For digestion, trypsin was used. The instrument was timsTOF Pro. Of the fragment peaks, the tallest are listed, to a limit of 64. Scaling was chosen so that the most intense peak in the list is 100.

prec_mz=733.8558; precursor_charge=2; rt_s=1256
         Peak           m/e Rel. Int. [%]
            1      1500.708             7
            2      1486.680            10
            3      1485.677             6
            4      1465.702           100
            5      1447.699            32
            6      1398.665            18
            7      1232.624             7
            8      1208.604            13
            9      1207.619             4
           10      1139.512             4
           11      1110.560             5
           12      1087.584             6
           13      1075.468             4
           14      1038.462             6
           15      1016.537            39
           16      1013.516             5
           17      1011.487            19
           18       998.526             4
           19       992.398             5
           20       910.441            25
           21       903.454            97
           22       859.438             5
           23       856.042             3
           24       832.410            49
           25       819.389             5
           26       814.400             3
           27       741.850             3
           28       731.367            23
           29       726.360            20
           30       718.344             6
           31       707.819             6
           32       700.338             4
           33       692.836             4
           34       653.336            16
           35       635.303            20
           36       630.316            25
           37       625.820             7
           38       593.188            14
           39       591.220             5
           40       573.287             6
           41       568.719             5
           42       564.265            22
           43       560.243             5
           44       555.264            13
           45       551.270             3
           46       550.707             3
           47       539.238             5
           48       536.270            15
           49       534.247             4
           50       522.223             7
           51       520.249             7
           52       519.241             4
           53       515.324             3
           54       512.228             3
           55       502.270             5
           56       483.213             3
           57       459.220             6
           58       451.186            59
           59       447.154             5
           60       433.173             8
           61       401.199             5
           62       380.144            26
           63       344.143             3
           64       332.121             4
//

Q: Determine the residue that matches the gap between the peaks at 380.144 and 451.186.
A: The gap is 71.042, which matches alanine (A), residue mass 71.037.

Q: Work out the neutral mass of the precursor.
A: The calculation (m/z − 1.00728) × 2 returns 1465.697 Da.

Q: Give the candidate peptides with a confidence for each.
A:
1. TDYAIATTGNAGPSK (confidence 99%)

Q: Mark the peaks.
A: 630.316: y7; 731.367: y8; 832.410: y9; 903.454: y10; 1016.537: y11; 1087.584: y12; 625.820: y13^2+; 380.144: b3; 451.186: b4; 564.265: b5; 635.303: b6; 814.400: y9-H2O; 998.526: y11-H2O; 1232.624: y13-H2O; 433.173: b4-H2O; 718.344: b7-H2O; 819.389: b8-H2O; 536.270: a5

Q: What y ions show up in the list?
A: y7, y8, y9, y10, y11, y12 and y13.

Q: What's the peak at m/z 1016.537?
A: m/z 1016.537 is due to y11, that is, the last 11 residues (IATTGNAGPSK), charge 1+.

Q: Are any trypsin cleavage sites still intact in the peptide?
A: None were missed.

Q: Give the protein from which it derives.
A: CinA-like protein (Fjoh_4984, A5F9Y3), residues 348 to 362.